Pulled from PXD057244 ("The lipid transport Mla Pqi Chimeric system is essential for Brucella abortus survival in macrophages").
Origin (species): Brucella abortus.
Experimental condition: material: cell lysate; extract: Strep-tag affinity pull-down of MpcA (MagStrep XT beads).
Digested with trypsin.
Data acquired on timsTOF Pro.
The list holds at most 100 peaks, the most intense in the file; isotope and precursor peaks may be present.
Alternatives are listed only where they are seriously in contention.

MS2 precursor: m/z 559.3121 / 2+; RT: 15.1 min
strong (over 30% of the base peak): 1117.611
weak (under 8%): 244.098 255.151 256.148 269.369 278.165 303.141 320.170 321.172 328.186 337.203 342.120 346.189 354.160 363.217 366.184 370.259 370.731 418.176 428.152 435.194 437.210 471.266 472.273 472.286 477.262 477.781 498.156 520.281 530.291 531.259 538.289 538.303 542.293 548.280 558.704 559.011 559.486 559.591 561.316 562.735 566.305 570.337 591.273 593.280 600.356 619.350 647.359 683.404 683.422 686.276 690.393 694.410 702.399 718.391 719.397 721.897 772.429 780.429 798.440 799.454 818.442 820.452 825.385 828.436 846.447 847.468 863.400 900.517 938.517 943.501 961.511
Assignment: YRDIVAQPR
Match confidence: 99%
Modifications: none
Chemical formula: C49H80N16O14
Calculated monoisotopic mass: 1116.6040 Da
Error: +5.1 ppm
Matched intensity: 80%
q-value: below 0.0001
Protein match: nitrate reductase (quinone) (narG, Q577B4)
Organism: Brucella abortus
Measured neutral mass: 1116.610 Da
Residues whose order the peaks leave open: none
Fragment ions: 303.141 -> b2-NH3; 320.170 -> b2; 418.176 -> b3-NH3; 435.194 -> b3; 471.266 -> y4; 472.273 -> y4 isotope; 477.781 -> y8²⁺; 531.259 -> b4-NH3; 548.280 -> b4; 570.337 -> y5; 647.359 -> b5; 683.422 -> y6; 690.393 -> a6; 718.391 -> b6; 719.397 -> b6 isotope; 780.429 -> y7-H2O; 798.440 -> y7; 828.436 -> b7-H2O; 846.447 -> b7; 943.501 -> b8; 1117.611 -> parent